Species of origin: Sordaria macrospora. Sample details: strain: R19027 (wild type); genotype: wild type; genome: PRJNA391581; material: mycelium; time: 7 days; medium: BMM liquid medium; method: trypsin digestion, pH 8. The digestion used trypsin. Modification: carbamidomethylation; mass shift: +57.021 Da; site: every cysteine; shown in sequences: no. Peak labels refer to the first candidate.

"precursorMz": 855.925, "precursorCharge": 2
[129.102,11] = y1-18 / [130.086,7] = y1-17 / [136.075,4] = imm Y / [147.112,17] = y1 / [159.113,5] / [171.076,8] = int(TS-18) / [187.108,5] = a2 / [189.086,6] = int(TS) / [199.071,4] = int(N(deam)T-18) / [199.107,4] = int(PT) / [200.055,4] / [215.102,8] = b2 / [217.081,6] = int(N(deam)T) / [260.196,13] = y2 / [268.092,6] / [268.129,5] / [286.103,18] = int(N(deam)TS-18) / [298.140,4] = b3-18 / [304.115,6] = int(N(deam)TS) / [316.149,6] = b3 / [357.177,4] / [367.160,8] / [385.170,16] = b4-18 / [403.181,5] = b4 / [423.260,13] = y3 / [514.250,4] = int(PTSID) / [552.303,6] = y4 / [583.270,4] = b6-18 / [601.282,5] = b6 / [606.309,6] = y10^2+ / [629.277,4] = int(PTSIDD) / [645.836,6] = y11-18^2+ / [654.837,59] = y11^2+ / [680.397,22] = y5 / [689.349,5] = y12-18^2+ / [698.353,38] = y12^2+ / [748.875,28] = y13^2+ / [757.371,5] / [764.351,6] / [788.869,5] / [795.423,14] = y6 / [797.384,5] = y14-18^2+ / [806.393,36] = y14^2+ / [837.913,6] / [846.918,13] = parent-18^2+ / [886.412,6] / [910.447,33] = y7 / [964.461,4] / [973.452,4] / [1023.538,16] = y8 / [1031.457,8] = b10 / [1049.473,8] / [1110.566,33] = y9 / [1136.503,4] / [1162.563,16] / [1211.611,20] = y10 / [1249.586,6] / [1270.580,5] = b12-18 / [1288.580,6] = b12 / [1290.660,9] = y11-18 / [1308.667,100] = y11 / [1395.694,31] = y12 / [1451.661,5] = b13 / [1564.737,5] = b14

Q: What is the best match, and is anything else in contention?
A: VN(deam)TSPTSIDDKEYLK
Match probability: 99%